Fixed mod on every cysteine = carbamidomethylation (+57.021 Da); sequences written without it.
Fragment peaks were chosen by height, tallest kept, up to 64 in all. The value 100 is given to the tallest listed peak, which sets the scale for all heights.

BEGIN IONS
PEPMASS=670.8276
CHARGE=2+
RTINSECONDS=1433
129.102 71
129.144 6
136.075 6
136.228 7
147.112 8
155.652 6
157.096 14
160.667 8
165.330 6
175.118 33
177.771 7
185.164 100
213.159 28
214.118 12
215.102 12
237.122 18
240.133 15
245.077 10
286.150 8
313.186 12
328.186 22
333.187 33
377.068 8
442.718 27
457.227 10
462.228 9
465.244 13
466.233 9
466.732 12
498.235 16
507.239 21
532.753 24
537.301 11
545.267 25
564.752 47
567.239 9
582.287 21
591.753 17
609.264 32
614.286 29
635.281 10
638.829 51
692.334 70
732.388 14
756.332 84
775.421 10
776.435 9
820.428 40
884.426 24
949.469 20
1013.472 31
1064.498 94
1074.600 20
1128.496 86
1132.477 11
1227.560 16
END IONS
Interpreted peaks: y1 at 175.118, y3 at 333.187, y4 at 462.228, y5 at 609.264, y6 at 756.332, y7 at 884.426, y7^2 at 442.718, y8 at 1013.472, y8^2 at 507.239, y9 at 1128.496, y9^2 at 564.752, y10 at 1227.560, y10^2 at 614.286, b2 at 213.159, b3 at 328.186, b4 at 457.227, b6 at 732.388, y5-CH4SO at 545.267, y6-CH4SO at 692.334, y7-CH4SO at 820.428, y8-CH4SO at 949.469, y8-H2O^2 at 498.235, y9-CH4SO at 1064.498, y9-CH4SO^2 at 532.753, y10-CH4SO^2 at 582.287, a2 at 185.164, parent-CH4SO^2 at 638.829, VN(+0.98) internal at 215.102, N(+0.98)E internal at 245.077
Rank 1: IVN(+0.98)EKFM(+15.99)EGTR (0.99)
PTMs: deamidation on N3 and oxidation on M7 | Elemental formula: C57H93N15O20S | Calculated mass: 1339.6442 Da | Mass error: -2.6 ppm | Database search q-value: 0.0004 | Measured neutral mass: 1339.641 Da | Residues the ladder does not order: G9-T10

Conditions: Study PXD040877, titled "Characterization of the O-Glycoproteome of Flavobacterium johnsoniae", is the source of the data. The sample was taken from Flavobacterium johnsoniae UW101. Recorded for this sample: strain: UW101; extract: SDS-PAGE gel bands, trypsin digest. Peptides were generated by digestion with trypsin. Recorded on Orbitrap Fusion Lumos.